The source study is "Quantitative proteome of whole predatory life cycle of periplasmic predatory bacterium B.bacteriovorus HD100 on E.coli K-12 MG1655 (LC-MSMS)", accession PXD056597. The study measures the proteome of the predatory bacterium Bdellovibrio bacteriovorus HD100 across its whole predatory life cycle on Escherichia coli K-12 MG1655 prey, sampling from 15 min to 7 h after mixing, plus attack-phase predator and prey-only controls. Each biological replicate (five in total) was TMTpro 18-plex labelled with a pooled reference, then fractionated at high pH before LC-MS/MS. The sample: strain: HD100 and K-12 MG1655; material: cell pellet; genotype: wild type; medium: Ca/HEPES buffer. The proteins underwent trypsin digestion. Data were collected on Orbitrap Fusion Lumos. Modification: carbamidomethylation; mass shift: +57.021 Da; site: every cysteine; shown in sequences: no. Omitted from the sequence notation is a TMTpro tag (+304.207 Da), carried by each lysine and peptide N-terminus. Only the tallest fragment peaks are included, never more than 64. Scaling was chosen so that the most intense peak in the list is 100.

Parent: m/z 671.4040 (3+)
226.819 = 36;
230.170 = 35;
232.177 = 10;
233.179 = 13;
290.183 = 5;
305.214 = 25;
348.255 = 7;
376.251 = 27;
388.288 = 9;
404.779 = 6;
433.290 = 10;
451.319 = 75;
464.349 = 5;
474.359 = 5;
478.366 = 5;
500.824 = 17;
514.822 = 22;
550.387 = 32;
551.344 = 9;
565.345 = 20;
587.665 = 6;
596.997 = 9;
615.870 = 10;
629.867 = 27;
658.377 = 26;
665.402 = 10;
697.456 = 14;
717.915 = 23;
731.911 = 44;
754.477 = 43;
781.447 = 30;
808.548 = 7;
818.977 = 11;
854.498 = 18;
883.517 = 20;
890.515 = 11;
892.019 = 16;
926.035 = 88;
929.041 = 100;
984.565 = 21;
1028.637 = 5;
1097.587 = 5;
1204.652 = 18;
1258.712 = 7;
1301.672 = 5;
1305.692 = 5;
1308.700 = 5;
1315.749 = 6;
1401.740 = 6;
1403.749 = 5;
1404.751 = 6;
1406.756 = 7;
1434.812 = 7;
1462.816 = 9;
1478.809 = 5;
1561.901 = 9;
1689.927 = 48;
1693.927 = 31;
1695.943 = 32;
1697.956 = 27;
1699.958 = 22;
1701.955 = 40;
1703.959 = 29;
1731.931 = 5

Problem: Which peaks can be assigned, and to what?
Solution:
  451.319 y1
  550.387 y2
  697.456 y3
  754.477 y4
  883.517 y5
  984.565 y6
  1204.652 y8
  818.977 y9++
  376.251 b1
  808.548 b2
  404.779 b2++
  433.290 b3++
  1028.637 b4
  514.822 b4++
  565.345 b5++
  629.867 b6++
  1315.749 b7
  658.377 b7++
  1462.816 b8
  731.911 b8++
  781.447 b9++
  348.255 a1
  1434.812 a8
  665.402 p-H2O+++
  305.214 intact tag

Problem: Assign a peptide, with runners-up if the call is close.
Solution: AKGYTEGFVK
Match confidence: very strong

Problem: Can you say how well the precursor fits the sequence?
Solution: The expected m/z is 671.4047, making the error -1.1 ppm.

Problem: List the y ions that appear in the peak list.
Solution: y1, y2, y3, y4, y5, y6, y8 and y9.